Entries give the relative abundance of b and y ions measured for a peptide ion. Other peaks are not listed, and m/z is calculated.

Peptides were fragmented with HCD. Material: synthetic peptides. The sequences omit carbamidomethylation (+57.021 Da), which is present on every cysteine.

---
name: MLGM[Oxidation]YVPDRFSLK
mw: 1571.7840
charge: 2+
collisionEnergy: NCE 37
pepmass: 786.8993
MZ: [147.113,245.132,260.197,302.153,347.229,431.743,449.189,650.398,664.837,765.425,862.478,961.547,1124.610,1328.667]
y: [13,16,4,29,3,4,7,17,3,4,100,29,25,5]
ion: ["y1","b2","y2","b3","y3","y7(2+)","b4","y5","y11(2+)","y6","y7","y8","y9","y11"]

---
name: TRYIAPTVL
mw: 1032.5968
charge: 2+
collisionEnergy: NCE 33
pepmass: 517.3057
MZ: [132.102,231.170,258.156,303.174,351.700,402.224,421.219,429.271,500.308,534.303,605.341,702.393,776.455,803.441,902.509]
y: [35,28,5,4,8,5,6,16,2,23,100,2,13,75,18]
ion: ["y1","y2","b2","b5(2+)","b6(2+)","b7(2+)","b3","y4","y5","b4","b5","b6","y7","b7","b8"]

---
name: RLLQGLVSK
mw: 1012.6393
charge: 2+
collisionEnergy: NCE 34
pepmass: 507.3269
MZ: [147.113,234.145,256.171,270.192,284.682,333.213,341.224,383.277,434.274,446.297,503.319,511.335,568.357,631.377,681.441,744.461,780.509,857.545,867.541]
y: [35,93,7,2,12,15,4,6,3,1,5,11,73,2,100,2,70,2,23]
ion: ["y1","y2","b4(2+)","b2","b5(2+)","y3","b6(2+)","b3","b8(2+)","y4","y5","b4","b5","y6","b6","y7","b7","y8","b8"]

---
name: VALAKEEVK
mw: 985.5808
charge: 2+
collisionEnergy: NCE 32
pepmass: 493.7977
MZ: [147.113,171.113,246.181,284.197,316.684,352.203,355.234,375.224,408.745,444.263,483.329,504.266,612.372,632.361,703.398,741.414,816.483,840.483,887.520]
y: [31,69,43,21,4,13,6,7,81,100,2,22,6,42,96,30,82,6,34]
ion: ["y1","b2","y2","b3","y5(2+)","y6(2+)","b4","y3","y7(2+)","y8(2+)","b5","y4","b6","y5","y6","b7","y7","b8","y8"]

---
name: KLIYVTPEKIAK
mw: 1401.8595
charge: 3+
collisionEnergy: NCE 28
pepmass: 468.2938
MZ: [147.113,218.150,242.186,331.234,343.216,355.270,359.729,393.740,443.274,459.329,518.334,524.805,581.348,588.372,593.366,617.402,628.884,637.890,685.424,718.450,786.472,885.540,944.545,1048.604]
y: [6,4,3,5,42,7,4,13,2,9,36,10,11,10,1,58,3,7,100,9,23,10,2,7]
ion: ["y1","y2","b2","y3","y6(2+)","b3","b6(2+)","y7(2+)","y8(2+)","y4","b4","y9(2+)","y10(2+)","y5","b10(2+)","b5","b11(2+)","y11(2+)","y6","b6","y7","y8","b8","y9"]

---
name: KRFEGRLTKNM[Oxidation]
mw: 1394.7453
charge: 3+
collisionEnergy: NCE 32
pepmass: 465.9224
MZ: [166.053,280.096,285.203,387.722,418.226,494.788,558.835,561.314,615.857]
y: [79,13,7,17,16,12,100,35,77]
ion: ["y1","y2","b2","b6(2+)","y7(2+)","b8(2+)","b9(2+)","b4","b10(2+)"]

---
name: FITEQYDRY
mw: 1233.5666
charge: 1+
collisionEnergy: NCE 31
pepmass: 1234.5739
MZ: [261.160,338.182,362.207,453.209,491.250,616.273,619.309,744.331,782.372,1053.500]
y: [11,100,7,5,7,3,5,19,3,4]
ion: ["b2","y2","b3","y3","b4","y4","b5","y5","b6","b8"]

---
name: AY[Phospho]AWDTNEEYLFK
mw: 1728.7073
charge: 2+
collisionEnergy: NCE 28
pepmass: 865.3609
MZ: [147.113,294.181,315.074,386.111,407.265,570.329,572.190,942.457,1043.504,1158.531,1344.611,1415.648]
y: [10,25,85,100,6,9,9,11,34,90,43,44]
ion: ["y1","y2","b2","b3","y3","y4","b4","y7","y8","y9","y10","y11"]